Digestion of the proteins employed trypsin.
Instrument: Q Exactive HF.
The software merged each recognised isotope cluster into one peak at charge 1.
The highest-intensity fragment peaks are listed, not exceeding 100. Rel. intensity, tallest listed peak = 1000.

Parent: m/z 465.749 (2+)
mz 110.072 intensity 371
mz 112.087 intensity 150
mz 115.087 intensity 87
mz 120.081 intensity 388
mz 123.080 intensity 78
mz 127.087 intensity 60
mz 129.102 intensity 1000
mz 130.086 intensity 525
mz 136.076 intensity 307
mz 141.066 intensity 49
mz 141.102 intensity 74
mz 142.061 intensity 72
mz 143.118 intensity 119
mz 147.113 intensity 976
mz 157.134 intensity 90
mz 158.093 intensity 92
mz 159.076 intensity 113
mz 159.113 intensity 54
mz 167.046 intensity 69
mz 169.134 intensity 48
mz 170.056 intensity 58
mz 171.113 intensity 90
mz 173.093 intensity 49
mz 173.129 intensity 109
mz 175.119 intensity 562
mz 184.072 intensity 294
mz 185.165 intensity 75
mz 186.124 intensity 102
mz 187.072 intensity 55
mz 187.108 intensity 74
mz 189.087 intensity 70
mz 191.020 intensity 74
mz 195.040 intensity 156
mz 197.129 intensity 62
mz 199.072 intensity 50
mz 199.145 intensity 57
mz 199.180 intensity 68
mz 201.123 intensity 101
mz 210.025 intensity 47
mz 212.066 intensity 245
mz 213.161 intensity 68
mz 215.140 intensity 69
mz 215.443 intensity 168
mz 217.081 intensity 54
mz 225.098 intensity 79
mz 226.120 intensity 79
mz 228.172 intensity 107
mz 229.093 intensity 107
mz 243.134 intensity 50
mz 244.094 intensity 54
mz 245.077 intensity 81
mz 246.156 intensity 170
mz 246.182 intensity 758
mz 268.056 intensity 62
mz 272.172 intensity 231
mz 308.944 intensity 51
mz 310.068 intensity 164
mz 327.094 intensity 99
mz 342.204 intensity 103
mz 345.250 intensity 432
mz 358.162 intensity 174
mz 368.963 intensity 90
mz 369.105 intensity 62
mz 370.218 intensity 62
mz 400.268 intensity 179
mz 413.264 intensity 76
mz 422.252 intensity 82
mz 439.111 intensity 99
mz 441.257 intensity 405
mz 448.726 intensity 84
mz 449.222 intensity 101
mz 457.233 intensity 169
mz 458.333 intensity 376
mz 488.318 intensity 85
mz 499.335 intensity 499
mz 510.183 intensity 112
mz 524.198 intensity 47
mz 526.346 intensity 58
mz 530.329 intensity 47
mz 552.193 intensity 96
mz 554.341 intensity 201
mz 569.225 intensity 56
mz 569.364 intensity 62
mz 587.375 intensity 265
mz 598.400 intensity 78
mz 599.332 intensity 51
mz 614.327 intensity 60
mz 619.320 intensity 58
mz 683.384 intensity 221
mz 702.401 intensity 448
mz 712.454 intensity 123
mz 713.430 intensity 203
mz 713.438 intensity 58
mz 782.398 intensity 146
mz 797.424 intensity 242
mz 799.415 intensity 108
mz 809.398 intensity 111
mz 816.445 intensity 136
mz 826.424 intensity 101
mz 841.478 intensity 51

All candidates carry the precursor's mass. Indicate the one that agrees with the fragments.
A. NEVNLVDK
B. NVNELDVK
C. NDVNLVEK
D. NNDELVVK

Best fit: D
A count of matched b and y ions gives 3 for A, 3 for B, 3 for C and 8 for D.

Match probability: 99%
Assignments: 129.102 (y1-H2O), 130.086 (y1-NH3), 147.113 (y1), 212.066 (b2-NH3), 228.172 (y2-H2O), 229.093 (b2), 246.182 (y2), 327.094 (b3-NH3), 342.204 (ELV internal), 345.250 (y3), 358.162 (DEL internal), 457.233 (prec-NH3 2+), 458.333 (y4), 569.225 (b5-NH3), 569.364 (y5-H2O), 587.375 (y5), 702.401 (y6), 799.415 (y7-NH3), 816.445 (y7)